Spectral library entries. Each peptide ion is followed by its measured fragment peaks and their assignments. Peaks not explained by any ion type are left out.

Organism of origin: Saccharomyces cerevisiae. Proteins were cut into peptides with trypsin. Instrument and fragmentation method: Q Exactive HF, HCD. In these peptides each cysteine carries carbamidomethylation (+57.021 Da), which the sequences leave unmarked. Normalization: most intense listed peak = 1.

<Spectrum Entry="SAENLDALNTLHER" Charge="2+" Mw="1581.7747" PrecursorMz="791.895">
<mzs>131.082 159.077 175.119 200.140 226.082 228.132 244.093 288.119 304.161 402.163 441.221 498.219 515.247 554.306 655.356 752.373 769.396 783.380 882.481 953.518 1068.544 1181.629 1295.671</mzs>
<intensities>0.157 0.521 0.322 0.085 0.073 0.079 0.127 0.136 0.096 0.147 0.232 0.077 0.128 0.132 0.149 0.094 0.465 0.076 0.406 0.579 1.000 0.262 0.233</intensities>
<label>"a2" "b2" "y1" "int(NL-CO)" "int(EN-H2O)" "int(NL)" "int(EN)" "b3" "y2" "b4" "y3" "b5-NH3" "b5" "y4" "y5" "y6-NH3" "y6" "p-NH3²⁺" "y7" "y8" "y9" "y10" "y11"</label>
</Spectrum>
P(correct): 0.99